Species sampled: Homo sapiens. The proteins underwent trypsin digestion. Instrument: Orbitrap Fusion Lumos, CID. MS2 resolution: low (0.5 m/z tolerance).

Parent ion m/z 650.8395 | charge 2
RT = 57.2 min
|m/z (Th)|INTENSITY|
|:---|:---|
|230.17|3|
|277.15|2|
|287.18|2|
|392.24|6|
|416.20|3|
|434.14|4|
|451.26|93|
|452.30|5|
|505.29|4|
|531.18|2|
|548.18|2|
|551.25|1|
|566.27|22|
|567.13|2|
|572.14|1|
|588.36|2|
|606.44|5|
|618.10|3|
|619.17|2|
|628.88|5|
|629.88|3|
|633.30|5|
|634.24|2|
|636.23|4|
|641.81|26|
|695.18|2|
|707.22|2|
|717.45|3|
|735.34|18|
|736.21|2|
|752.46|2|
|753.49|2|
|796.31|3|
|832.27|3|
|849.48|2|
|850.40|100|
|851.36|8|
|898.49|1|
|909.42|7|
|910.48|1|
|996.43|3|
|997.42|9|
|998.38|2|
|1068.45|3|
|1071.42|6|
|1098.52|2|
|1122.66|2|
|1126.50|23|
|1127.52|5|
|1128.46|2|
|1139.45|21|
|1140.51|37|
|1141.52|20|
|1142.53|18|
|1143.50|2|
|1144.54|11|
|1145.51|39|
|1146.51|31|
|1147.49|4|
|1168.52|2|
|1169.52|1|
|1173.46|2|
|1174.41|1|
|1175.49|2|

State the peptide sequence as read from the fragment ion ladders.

Taking the precursor at m/z 650.8395 with its charge of 2+, we get a neutral mass of 1299.664 Da.

y ions, from the C-terminus, starting at water plus a proton (19.018):
y 451.26: +432.24 = tentatively K(+304.21)
y 566.27: +115.01 = D
y 695.18: +128.91 = E
y 796.31: +101.13 = T
y 909.42: +113.11 = L/I
From the final y ion to the whole peptide (MH+): 391.25 = S with the terminal +304.21

b ions in order from the N-terminus, measured from a proton (1.007):
b1 392.24: +391.23 = S with the terminal +304.21
b2 505.29: +113.05 = L/I
b3 606.44: +101.15 = T
b4 735.34: +128.90 = E
b5 850.40: +115.06 = D
b6 997.42: +147.02 = F
b7 1126.50: +129.08 = E
Beyond the last b ion, up to the whole peptide (MH+, less water): 156.16 = R

Match: [TMTpro]-SLTEDFER, calculated mass 1299.663 Da. The masses do not tell L from I, so that choice is not read from the ladders.

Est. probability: 0.99
Annotation: y2-NH3 = 287.18 | b1 = 392.24 | y3-NH3 = 434.14 | y3 = 451.26 | y3 13C = 452.30 | b2 = 505.29 | y4-H2O = 548.18 | y4 = 566.27 | y4 13C = 567.13 | b3-H2O = 588.36 | b3 = 606.44 | p-H2O(2+) = 641.81 | y5 = 695.18 | b4-H2O = 717.45 | b4 = 735.34 | b4 13C = 736.21 | y6 = 796.31 | b5 = 850.40 | b5 13C = 851.36 | y7 = 909.42 | y7 13C = 910.48 | b6 = 997.42 | b6 13C = 998.38 | b7 = 1126.50 | b7 13C = 1127.52